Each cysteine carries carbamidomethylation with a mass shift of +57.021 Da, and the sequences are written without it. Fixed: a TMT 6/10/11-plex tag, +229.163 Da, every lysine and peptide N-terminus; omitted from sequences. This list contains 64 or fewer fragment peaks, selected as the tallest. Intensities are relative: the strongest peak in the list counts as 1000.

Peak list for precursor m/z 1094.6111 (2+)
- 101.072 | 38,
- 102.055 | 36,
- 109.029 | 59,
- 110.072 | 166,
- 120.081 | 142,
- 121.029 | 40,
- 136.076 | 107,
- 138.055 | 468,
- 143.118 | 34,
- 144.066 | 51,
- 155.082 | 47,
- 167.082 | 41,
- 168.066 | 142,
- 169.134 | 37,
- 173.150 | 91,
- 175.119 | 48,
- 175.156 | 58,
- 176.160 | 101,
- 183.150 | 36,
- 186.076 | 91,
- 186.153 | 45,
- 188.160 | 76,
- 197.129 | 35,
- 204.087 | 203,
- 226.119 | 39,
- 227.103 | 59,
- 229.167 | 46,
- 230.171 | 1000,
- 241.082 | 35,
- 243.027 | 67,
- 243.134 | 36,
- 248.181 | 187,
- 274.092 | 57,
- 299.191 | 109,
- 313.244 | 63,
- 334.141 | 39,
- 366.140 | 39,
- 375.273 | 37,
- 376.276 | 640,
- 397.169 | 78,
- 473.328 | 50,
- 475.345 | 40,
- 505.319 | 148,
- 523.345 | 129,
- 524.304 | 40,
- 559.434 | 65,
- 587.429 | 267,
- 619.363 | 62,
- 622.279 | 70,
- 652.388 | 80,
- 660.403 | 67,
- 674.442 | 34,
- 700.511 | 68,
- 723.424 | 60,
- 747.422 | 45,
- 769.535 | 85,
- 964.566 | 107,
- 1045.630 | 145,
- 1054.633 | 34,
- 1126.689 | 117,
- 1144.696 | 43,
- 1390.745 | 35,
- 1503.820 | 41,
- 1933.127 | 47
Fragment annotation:
101.07	imm Q
102.06	imm E
120.08	imm F
230.17	whole tag
376.28	y1
505.32	y2
559.43	a1
587.43	b1
652.39	y3
700.51	b2
723.42	y4
769.54	b3-H3PO4
964.57	y6
1045.63	precursor-H3PO4++
1126.69	b6-H3PO4
1390.75	y10-H3PO4
1503.82	y11-H3PO4
Best match: KIS(+79.97)LEDIQAFEK (confident, 99%)
Calculated monoisotopic mass: 2187.2161 Da; Error: -3.8 ppm; Intensity explained: 47%; Protein: DnaJ homolog subfamily C member 9 (DNAJC9, Q8WXX5); Order not fixed by the main ion series: S3-D6, I7-Q8

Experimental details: The sample material stems from Homo sapiens. Experimental condition: strain: MCF-7; material: cells; mixed conditions: estrogen; estrogen plus rapamycin. Mass spectrometer used: Q Exactive.